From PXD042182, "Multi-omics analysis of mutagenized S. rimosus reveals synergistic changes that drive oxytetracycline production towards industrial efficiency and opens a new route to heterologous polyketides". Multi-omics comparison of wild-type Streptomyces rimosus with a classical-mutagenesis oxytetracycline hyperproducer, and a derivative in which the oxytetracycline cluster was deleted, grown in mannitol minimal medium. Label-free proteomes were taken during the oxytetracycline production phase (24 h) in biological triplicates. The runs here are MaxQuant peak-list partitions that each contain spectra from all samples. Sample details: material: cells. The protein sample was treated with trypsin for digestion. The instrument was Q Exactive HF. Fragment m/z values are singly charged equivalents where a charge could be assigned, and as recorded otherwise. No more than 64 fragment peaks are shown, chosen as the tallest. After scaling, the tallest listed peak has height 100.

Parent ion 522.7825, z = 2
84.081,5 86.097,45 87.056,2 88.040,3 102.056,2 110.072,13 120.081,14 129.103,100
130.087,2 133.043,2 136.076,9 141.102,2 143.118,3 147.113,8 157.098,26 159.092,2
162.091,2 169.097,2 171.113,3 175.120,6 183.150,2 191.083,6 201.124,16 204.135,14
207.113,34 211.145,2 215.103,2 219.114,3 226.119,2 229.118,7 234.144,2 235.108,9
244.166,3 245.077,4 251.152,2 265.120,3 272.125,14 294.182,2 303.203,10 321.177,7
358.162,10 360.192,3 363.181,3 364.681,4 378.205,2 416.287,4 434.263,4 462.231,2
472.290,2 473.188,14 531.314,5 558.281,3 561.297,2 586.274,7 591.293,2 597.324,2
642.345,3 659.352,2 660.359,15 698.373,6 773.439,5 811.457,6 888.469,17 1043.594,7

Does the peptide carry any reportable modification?
No.

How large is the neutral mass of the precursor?
(m/z − 1.00728) × 2 = 1043.550 Da.

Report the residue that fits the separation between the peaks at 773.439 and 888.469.
Spacing 115.030 -> aspartate (D), residue mass 115.027.

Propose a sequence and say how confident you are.
GVDIEDLVGK
Certainty: 99%

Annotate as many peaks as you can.
- 147.113: y1
- 204.135: y2
- 303.203: y3
- 416.287: y4
- 531.314: y5
- 660.359: y6
- 773.439: y7
- 888.469: y8
- 157.098: b2
- 272.125: b3
- 130.087: y1-NH3
- 642.345: y6-H2O
- 129.103: a2
- 201.124: int(DI-CO)
- 215.103: int(VD)
- 229.118: int(DI)
- 245.077: int(ED)
- 358.162: int(DIE)
- 473.188: int(DIED)
- 84.081: immonium K-NH3
- 86.097: immonium L/I
- 88.040: immonium D
- 102.056: immonium E